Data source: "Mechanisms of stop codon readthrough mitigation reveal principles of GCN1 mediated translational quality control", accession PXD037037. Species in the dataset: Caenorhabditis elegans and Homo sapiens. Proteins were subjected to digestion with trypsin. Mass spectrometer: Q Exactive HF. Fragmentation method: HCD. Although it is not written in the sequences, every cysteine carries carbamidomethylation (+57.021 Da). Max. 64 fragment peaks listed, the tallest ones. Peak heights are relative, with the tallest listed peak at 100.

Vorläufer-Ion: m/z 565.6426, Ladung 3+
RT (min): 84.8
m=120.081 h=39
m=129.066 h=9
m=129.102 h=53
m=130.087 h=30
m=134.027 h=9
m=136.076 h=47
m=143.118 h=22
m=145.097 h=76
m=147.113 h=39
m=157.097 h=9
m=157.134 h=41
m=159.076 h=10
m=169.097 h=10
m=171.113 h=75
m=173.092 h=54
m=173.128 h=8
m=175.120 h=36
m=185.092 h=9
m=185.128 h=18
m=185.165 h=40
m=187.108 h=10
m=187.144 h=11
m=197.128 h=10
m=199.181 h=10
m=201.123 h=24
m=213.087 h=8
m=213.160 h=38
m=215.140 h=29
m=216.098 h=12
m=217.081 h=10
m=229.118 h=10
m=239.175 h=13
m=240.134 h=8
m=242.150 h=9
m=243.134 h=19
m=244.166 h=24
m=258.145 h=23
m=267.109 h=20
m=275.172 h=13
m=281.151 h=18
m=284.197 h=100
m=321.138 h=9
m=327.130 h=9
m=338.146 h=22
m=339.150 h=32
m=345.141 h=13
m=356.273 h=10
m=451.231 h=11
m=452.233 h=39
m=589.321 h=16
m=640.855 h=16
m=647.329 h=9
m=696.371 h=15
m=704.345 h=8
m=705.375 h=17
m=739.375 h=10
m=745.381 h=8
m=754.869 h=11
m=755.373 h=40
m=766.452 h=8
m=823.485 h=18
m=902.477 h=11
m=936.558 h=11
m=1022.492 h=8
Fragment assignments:
m/z 147.113: y1
m/z 275.172: y2
m/z 766.452: y6
m/z 823.485: y7
m/z 936.558: y8
m/z 640.855: y11++
m/z 705.375: y12++
m/z 173.092: b2
m/z 129.102: y1-H2O
m/z 130.087: y1-NH3
m/z 258.145: y2-NH3
m/z 696.371: y12-H2O++
m/z 145.097: a2
m/z 327.130: internal-ESQ-H2O
m/z 345.141: internal-ESQ
Proposed peptide: TAIESQELGHQLLQK
ID confidence: 0.99
Mods: none
Chemical formula: C73H123N21O25
Precursor error: +3.6 ppm
Share of listed intensity explained: 28%
Backbone bonds with an ion: 8 of 14
Protein match: Intersectin-1 (itsn-1, A0A0K3AS36)
Position in protein: 477-491
Species: Caenorhabditis elegans
Precursor neutral mass: 1693.906 Da
Stretches of unproven order: T1-A2, S5-E7, H10-L13